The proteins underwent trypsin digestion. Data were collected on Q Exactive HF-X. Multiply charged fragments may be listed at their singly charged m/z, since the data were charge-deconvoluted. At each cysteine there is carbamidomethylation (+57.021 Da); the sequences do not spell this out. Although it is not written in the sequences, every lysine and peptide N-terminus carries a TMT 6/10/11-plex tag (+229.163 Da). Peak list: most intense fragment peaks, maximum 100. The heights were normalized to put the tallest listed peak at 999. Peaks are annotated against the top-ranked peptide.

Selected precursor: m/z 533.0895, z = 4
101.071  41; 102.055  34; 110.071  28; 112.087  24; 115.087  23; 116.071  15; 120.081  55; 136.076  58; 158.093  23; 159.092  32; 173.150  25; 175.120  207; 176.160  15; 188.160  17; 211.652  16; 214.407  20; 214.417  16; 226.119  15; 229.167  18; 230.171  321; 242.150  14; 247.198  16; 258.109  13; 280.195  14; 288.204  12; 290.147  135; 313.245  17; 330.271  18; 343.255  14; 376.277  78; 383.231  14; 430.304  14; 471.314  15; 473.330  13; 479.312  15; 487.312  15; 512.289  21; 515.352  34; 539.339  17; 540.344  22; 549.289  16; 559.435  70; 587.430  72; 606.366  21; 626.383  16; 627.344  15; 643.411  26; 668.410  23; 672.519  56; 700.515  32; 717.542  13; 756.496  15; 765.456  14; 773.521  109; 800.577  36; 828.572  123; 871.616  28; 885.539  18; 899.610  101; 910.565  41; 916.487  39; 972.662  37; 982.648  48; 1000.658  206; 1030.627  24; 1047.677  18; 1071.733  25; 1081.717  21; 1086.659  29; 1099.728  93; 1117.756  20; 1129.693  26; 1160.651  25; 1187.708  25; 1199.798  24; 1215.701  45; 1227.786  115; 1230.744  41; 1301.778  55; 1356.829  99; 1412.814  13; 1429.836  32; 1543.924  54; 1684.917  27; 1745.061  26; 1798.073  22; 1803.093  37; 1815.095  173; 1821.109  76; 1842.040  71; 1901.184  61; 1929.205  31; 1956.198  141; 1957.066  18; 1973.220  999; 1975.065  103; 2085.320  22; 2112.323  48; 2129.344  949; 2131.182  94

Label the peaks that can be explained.
175.120  y(1) +R
773.521  y(4) +LQK
1030.627  y(6) +QE
1129.693  y(7) +V
1230.744  y(8) +T
1301.778  y(9) +A
1429.836  y(10) +Q
587.430  b(1) +K
700.515  b(2) +L
828.572  b(3) +Q
899.610  b(4) +A
1000.658  b(5) +T
1099.728  b(6) +V
1227.786  b(7) +Q
1356.829  b(8) +E
158.093  y(1)-NH3
515.352  y(2)-NH3
643.411  y(3)-NH3
756.496  y(4)-NH3
885.539  y(5)-NH3
1412.814  y(10)-NH3
982.648  b(5)-H2O
1081.717  b(6)-H2O
559.435  a(1)
672.519  a(2)
800.577  a(3)
871.616  a(4)
972.662  a(5)
1071.733  a(6)
1199.798  a(7)
2129.344  parent
101.071  immonium Q
102.055  immonium E
112.087  immonium R-NH3
230.171  tag ion

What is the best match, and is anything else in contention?
KLQATVQELQKR
Confidence: 0.99

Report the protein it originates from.
Coronin-1A (CORO1A, P31146), residues 439 to 450.

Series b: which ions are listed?
b1, b2, b3, b4, b5, b6, b7 and b8.

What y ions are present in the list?
y1, y4, y6, y7, y8, y9 and y10.

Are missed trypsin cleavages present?
After K1 and K11; 2 in total.